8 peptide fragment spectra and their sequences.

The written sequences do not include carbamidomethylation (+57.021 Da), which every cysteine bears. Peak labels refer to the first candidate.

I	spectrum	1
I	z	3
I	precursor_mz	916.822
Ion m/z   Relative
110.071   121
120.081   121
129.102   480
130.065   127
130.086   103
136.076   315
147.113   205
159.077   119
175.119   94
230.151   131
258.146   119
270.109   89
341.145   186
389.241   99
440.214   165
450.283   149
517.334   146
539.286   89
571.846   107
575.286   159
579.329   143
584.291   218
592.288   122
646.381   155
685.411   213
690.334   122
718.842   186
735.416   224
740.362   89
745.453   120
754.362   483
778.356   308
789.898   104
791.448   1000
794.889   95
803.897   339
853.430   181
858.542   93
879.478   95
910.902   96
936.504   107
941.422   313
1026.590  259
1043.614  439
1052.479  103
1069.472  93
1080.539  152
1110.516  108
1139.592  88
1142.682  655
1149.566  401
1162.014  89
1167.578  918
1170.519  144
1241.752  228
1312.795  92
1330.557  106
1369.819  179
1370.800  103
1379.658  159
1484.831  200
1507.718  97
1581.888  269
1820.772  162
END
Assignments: y1 +K at 147.113, y3 +LE at 389.241, y4 +K at 517.334, y5 +E at 646.381, y6 +V at 745.453, y7 +L at 858.542, y9 +QG at 1043.614, y10 +V at 1142.682, y10^2 at 571.846, y11 +V at 1241.752, y12 +A at 1312.795, y13 +G at 1369.819, y13^2 at 685.411, y14 +D at 1484.831, y15 +P at 1581.888, y15^2 at 791.448, b4 at 450.283, b5 +E at 579.329, b7 +GV at 735.416, b9 +GS at 879.478, b10 +G at 936.504, b12 +SG at 1080.539, b13 +S at 1167.578, b13^2 at 584.291, b15 +PD at 1379.658, b15^2 at 690.334, b16^2 +G at 718.842, b17 +A at 1507.718, b17^2 at 754.362, b18^2 +V at 803.897, b19^2 +V at 853.430, y1-H2O at 129.102, y1-NH3 at 130.086, y2-H2O at 258.146, y9-NH3 at 1026.590, b13-H2O at 1149.566, b13-H2O^2 at 575.286, b18-H2O^2 at 794.889, a13 at 1139.592, internal-PDG at 270.109, internal-PDGA at 341.145, internal-PDGAV at 440.214, internal-PDGAVV at 539.286, imm. H at 110.071
Putative IDs:
1) KALHEGVGSGSGSPDGAVVQGLVEKLEK	firm
Mods: none

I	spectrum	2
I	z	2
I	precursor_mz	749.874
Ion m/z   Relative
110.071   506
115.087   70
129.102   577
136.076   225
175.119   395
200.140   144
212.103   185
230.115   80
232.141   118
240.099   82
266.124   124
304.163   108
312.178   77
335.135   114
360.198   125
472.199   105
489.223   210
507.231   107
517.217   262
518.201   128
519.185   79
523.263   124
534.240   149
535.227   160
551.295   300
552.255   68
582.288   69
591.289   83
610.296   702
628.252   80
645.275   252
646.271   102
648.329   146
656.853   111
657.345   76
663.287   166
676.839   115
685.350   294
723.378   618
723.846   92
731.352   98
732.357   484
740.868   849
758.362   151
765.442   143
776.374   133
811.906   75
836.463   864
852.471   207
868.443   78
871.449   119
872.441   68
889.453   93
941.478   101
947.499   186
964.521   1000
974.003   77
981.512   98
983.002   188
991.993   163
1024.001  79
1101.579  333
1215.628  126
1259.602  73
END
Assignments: y1 +R at 175.119, y2 +G at 232.141, y3 +Q at 360.198, y4 +Y at 523.263, y5 +S at 610.296, y6 +I at 723.378, y7 +L at 836.463, y8 +Q at 964.521, y9 +H at 1101.579, y9^2 at 551.295, y10 +N at 1215.628, y12^2 +GP at 685.350, b5 at 535.227, b6 +Q at 663.287, b7 +L at 776.374, b8 +I at 889.453, y8-NH3 at 947.499, y11-NH3^2 at 648.329, y12-NH3^2 at 676.839, b5-H2O at 517.217, b5-NH3 at 518.201, b6-H2O at 645.275, b7-H2O at 758.362, b8-H2O at 871.449, a5 at 507.231, p-H2O^2 at 740.868, internal-PN at 212.103, internal-HQ at 266.124, imm. H at 110.071, imm. Y at 136.076
Putative IDs:
1) EGPNHQLISYQGR	firm
Mods: none

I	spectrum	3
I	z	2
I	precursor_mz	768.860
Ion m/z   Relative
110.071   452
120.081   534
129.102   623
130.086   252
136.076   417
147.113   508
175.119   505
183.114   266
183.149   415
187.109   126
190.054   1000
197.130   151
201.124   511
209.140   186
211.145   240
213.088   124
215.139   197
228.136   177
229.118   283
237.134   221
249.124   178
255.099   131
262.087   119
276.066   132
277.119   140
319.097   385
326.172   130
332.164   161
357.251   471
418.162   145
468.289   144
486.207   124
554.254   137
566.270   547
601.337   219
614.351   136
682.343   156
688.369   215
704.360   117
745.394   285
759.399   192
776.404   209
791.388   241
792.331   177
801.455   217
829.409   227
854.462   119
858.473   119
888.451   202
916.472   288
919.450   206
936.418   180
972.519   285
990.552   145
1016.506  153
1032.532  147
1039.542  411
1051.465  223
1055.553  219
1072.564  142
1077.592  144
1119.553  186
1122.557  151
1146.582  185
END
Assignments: y1 +K at 147.113, y3 +PI at 357.251, y5 +EQ at 614.351, y6 +M at 745.394, y7 +L at 858.473, y8 +N at 972.519, y9 +M(+15.99) at 1119.553, b1 +(+42.01)-M(+15.99) at 190.054, b2 +E at 319.097, b3 +V at 418.162, b6 +M(+15.99)NL at 792.331, y1-H2O at 129.102, y1-NH3 at 130.086, y4-NH3 at 468.289, y9-CH4SO at 1055.553, b2-CH4SO at 255.099
Putative IDs:
1) (+42.01)-M(+15.99)EVM(+15.99)NLMEQPIK	firm
Mods: acetylation on the N-terminus, oxidation on M1 and oxidation on M4

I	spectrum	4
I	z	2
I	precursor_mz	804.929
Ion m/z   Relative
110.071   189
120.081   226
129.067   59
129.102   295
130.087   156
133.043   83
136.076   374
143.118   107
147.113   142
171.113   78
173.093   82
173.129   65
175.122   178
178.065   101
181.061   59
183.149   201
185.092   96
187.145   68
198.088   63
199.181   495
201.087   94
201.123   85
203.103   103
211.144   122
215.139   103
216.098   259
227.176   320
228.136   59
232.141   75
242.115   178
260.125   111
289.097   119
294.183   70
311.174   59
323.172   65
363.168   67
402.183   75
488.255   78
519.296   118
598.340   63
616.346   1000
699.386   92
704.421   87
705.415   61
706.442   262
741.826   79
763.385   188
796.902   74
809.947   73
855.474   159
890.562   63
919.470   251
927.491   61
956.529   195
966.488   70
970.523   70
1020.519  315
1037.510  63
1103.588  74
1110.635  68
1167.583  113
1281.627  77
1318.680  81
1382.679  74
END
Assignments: y1 +K at 147.113, y2 +F at 294.183, y4 +PQ at 519.296, y5 +P at 616.346, y6 +M(+15.99) at 763.385, y8 +GV at 919.470, y9 +T at 1020.519, y10 +F at 1167.583, y11 +N at 1281.627, y12 +T at 1382.679, b2 +IL at 227.176, y1-H2O at 129.102, y1-NH3 at 130.087, y6-CH4SO at 699.386, y8-CH4SO at 855.474, y10-CH4SO at 1103.588, y12-CH4SO at 1318.680, a2 at 199.181, internal-PPQ at 323.172, internal-TNF at 363.168, imm. F at 120.081
Putative IDs:
1) ILTNFTGVM(+15.99)PPQFK	firm
Mods: oxidation on M9

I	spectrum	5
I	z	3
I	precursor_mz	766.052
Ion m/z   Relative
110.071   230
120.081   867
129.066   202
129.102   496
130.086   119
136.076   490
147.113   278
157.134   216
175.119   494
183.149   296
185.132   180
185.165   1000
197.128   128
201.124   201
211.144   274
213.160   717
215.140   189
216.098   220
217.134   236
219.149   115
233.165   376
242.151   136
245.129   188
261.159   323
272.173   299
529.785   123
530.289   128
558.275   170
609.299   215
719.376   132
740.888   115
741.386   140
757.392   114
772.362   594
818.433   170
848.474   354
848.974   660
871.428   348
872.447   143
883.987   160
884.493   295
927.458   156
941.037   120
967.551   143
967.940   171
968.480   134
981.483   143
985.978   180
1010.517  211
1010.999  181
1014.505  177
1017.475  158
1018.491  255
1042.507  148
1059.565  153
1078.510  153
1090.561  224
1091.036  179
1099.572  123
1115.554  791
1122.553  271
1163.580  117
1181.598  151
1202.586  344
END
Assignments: y1 +R at 175.119, y5 at 609.299, y6 +Y at 772.362, y7 +V at 871.428, y8 +F at 1018.491, y9 +P at 1115.554, y9^2 at 558.275, y10 +S at 1202.586, y18^2 at 1042.507, b2 +IV at 213.160, b9 at 981.483, b11 +LS at 1181.598, b11-H2O at 1163.580, a2 at 185.165, internal-AG at 129.066, internal-LS at 201.124, internal-PF-CO at 217.134, internal-QL at 242.151, internal-PF at 245.129, imm. H at 110.071, imm. F at 120.081, imm. Y at 136.076
Putative IDs:
1) IVLAGDHM(+15.99)QLSPFVYSEFAR	good
Mods: oxidation on M8

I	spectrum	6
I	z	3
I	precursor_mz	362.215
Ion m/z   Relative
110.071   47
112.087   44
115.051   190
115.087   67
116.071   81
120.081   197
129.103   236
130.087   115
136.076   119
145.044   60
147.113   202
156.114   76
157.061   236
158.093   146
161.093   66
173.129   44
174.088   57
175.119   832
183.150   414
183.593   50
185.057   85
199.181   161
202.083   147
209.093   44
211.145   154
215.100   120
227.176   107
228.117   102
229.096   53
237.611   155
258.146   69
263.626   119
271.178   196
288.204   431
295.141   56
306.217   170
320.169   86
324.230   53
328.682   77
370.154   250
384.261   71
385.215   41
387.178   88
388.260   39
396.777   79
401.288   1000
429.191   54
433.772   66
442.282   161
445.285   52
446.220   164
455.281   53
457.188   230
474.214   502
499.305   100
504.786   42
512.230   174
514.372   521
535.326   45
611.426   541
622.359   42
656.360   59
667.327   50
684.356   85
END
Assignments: y1 +R at 175.119, y2 +L at 288.204, y3 +L at 401.288, y4 +L at 514.372, b7 at 684.356, y1-NH3 at 158.093, y2-NH3 at 271.178, y3-NH3 at 384.261, a3 at 258.146, a7 at 656.360, imm. R-NH3 at 112.087
Putative IDs:
1) LDGGLDLLLR	good
Mods: none

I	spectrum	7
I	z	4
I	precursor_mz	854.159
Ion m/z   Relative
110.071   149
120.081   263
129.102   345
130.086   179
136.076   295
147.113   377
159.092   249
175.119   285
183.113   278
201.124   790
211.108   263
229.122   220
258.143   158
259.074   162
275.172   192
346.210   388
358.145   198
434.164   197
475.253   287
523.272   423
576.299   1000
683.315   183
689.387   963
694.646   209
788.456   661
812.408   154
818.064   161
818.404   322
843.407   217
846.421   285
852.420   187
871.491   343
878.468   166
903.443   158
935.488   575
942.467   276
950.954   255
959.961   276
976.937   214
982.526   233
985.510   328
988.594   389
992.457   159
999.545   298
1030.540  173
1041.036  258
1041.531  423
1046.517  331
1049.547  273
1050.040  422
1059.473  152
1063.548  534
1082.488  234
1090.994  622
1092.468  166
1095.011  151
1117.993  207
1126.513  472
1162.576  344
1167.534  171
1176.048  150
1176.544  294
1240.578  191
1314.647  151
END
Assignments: y1 +K at 147.113, y2 +Q at 275.172, y3 +A at 346.210, y4 +E at 475.253, y5 +T at 576.299, y6 +I at 689.387, y7 +V at 788.456, y8 +M(+15.99) at 935.488, y9 +Q at 1063.548, y22^2 at 1314.647, b2 +EV at 229.122, b8 at 942.467, b14^2 at 852.420, b16^2 +TN at 959.961, b18^2 +M(+15.99)D at 1090.994, b19^2 +A at 1126.513, b20^2 +V at 1176.048, y1-H2O at 129.102, y1-NH3 at 130.086, y2-NH3 at 258.143, y8-CH4SO at 871.491, y9-NH3 at 1046.517, y9-H2O^2 at 523.272, b2-H2O at 211.108, b14-H2O^2 at 843.407, b16-H2O^2 at 950.954, b18-NH3^2 at 1082.488, b19-NH3^2 at 1117.993, b20-NH3^2 at 1167.534, a2 at 201.124, imm. F at 120.081, b20^2 M+1 at 1176.544
Putative IDs:
1) EVEGELERKELEFDTNM(+15.99)DAVQM(+15.99)VITEAQK	firm
Mods: oxidation on M17 and oxidation on M22

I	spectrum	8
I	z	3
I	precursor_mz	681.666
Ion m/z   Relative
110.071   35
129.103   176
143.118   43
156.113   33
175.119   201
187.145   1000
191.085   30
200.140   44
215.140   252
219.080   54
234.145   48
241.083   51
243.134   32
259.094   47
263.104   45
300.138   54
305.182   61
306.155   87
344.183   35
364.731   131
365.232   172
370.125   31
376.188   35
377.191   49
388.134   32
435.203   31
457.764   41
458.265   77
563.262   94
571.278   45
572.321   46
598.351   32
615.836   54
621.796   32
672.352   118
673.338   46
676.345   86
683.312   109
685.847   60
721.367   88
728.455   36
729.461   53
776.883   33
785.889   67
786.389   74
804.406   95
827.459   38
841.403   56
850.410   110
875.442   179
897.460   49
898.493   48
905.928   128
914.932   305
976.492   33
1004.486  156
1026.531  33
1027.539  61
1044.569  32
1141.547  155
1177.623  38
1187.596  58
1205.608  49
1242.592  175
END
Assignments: y1 +R at 175.119, y3 +EM at 435.203, y4 +Q at 563.262, y5 +I at 676.345, y6 +Q at 804.406, y7 +A at 875.442, y8 +E at 1004.486, y9 +H at 1141.547, y9^2 at 571.278, y10 +T at 1242.592, y10^2 at 621.796, y11^2 +K at 685.847, y12^2 +A at 721.367, y13^2 +E at 785.889, y14^2 +E at 850.410, y15^2 +E at 914.932, b2 +TL at 215.140, b3 +E at 344.183, y6-H2O at 786.389, y13-H2O^2 at 776.883, y14-H2O^2 at 841.403, y15-H2O^2 at 905.928, a2 at 187.145, internal-AK at 200.140, internal-EE-H2O at 241.083, internal-LE at 243.134, internal-EE at 259.094, internal-EEE-H2O at 370.125, internal-EEE at 388.134, imm. H at 110.071
Putative IDs:
1) TLEEEAKTHEAQIQEMR	firm
Mods: none

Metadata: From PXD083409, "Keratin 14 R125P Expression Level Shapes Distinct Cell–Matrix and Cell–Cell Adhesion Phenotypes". Sample: Homo sapiens. The study asks how the expression level of the dominant keratin 14 R125P mutation, which causes epidermolysis bullosa simplex, reshapes the adhesome and matrisome. Integrin adhesion complexes were isolated from isogenic human keratinocyte lines expressing defined ratios of wild-type and mutant K14 and quantified by label-free spectral-count proteomics. Proteins were digested with trypsin. Which instrument? Q Exactive HF.